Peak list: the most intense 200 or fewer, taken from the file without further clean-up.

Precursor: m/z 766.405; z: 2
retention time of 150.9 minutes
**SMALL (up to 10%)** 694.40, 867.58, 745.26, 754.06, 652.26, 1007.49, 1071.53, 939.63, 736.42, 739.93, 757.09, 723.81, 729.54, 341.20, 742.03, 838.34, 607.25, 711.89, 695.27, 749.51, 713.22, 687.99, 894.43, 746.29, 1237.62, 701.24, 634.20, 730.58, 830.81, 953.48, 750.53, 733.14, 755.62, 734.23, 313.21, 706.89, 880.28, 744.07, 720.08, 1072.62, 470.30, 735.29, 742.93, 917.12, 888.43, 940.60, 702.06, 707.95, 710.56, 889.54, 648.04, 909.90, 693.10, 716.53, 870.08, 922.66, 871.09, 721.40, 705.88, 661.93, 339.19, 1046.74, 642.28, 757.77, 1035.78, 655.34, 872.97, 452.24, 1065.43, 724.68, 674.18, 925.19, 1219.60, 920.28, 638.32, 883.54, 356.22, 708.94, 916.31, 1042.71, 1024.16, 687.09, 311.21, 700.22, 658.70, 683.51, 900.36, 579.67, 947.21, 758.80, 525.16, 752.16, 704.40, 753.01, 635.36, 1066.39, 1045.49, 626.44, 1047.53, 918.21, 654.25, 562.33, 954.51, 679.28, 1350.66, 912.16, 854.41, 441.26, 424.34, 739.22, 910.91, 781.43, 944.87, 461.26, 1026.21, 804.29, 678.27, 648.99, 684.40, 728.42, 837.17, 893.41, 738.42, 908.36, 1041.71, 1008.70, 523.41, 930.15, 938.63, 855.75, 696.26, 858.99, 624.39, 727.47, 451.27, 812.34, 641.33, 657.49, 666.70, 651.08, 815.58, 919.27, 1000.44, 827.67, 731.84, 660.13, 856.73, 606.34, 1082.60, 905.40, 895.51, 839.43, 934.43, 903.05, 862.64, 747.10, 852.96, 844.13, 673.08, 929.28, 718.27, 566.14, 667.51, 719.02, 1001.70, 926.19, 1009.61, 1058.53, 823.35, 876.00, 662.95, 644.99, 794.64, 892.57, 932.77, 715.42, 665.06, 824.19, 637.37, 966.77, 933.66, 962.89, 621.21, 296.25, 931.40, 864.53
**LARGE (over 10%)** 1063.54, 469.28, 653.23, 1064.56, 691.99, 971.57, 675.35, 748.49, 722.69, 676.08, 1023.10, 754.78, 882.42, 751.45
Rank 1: IQAGVPGASLLDDLY
Probability correct: 99%
Monoisotopic mass: 1530.7930 Da | Matched intensity: 25% | Bonds covered: 8 of 14 | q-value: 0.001 | Protein match: Carboxypeptidase Q (CPQ, Q9Y646) | Protein positions: 413-427 | Observed mass: 1530.795 Da
Peak assignments:
| m/z | ion |
|---|---|
| 525.16 | y4 |
| 638.32 | y5 |
| 751.45 | y6 |
| 1063.54 | y10 |
| 313.21 | b3 |
| 469.28 | b5 |
| 694.40 | b8 |
| 781.43 | b9 |
| 894.43 | b10 |
| 1237.62 | b13 |
| 1350.66 | b14 |
| 1045.49 | y10-H2O |
| 451.27 | b5-H2O |
| 452.24 | b5-NH3 |
| 441.26 | a5 |
| 470.30 | b5 13C |
| 895.51 | b10 13C |
| 1064.56 | y10 13C |

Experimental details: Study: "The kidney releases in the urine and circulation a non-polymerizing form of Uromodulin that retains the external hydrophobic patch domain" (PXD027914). The origin of the sample is Homo sapiens. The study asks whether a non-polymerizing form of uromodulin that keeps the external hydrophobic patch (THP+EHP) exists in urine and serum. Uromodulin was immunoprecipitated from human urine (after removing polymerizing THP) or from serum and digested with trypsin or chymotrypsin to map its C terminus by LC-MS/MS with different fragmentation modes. Peptides were generated by digestion with chymotrypsin. MS2 fragmentation method: CID. Fragments were measured at unit resolution, so match them within 0.5 m/z.